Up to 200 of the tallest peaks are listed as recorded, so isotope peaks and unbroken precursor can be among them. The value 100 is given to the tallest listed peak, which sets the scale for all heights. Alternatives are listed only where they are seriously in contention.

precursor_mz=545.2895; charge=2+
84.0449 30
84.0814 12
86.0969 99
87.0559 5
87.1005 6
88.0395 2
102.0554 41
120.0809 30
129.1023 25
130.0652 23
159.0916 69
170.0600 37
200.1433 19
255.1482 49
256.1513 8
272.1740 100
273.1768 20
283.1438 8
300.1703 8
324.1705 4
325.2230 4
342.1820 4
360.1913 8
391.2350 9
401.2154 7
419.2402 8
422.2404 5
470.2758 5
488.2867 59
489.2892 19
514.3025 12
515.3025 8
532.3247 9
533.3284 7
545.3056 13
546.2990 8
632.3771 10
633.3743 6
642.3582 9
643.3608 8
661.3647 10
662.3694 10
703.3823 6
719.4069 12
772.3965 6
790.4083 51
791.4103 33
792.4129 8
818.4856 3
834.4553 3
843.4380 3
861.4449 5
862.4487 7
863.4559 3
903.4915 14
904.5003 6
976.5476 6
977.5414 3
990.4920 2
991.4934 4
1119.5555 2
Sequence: WLSSQPPFK, probability 99%
Mods: none
Chemical formula: C53H76N12O13
Precursor mass error: -0.9 ppm
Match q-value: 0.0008
Taxon: Mus musculus
Measured neutral mass: 1088.564 Da
What each peak is:
y3+: 391.2350
y4+: 488.2867
y6+: 703.3823
y7+: 790.4083
y8+: 903.4915
b2+: 300.1703
y1-H2O+: 129.1023
y4-H2O+: 470.2758
y7-H2O+: 772.3965
a2+: 272.1740
internal PPF: 342.1820
imm Q-NH3: 84.0449
imm K-NH3: 84.0814
imm L/I: 86.0969
imm F: 120.0809
imm W: 159.0916
imm L/I M+1: 87.1005
a2+ M+1: 273.1768
y4+ M+1: 489.2892
y7+ M+1: 791.4103
y7+ M+2: 792.4129
y8+ M+1: 904.5003

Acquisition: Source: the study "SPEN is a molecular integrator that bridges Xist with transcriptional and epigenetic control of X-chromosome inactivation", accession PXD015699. Taxonomy: Mus musculus. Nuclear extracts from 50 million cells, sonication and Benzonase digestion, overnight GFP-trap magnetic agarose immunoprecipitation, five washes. Recorded for this sample: material: nuclear extract; extract: GFP-trap immunoprecipitate. Peptides were generated by digestion with trypsin. Instrument used: Q Exactive HF-X. Fragmentation used: HCD.